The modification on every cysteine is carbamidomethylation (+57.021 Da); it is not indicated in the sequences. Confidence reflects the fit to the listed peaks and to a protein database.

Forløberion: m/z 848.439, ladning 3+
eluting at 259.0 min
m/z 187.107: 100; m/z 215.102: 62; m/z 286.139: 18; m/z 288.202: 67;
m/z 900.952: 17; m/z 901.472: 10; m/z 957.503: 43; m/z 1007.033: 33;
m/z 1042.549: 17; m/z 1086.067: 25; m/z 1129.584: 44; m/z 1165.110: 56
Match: DVASSAVLELIRDNAGEWLTDLR
ID confidence: 90%
Formula: C110H179N31O38; Calculated monoisotopic mass: 2542.3027 Da; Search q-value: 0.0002; Protein's organism: Pseudomonas putida; Observed mass: 2542.295 Da; Order not shown by the fragments: D1-V2, E9-D21, L22-R23
Fragment matches:
288.20  y2
900.95  y15 2+
957.50  y16 2+
1007.03  y17 2+
1042.55  y18 2+
1086.07  y19 2+
1129.58  y20 2+
1165.11  y21 2+
215.10  b2
286.14  b3
187.11  a2

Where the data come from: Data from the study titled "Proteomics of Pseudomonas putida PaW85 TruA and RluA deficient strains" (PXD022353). The sample material stems from Pseudomonas putida KT2440. Conditions of this sample: strain: PaW85 (KT2440 isogenic); material: whole cells; genotype: rluA deletion; medium: M9 glucose + casamino acids; time: mid-log phase. Proteins were subjected to digestion with trypsin. These spectra were measured on LTQ Orbitrap XL.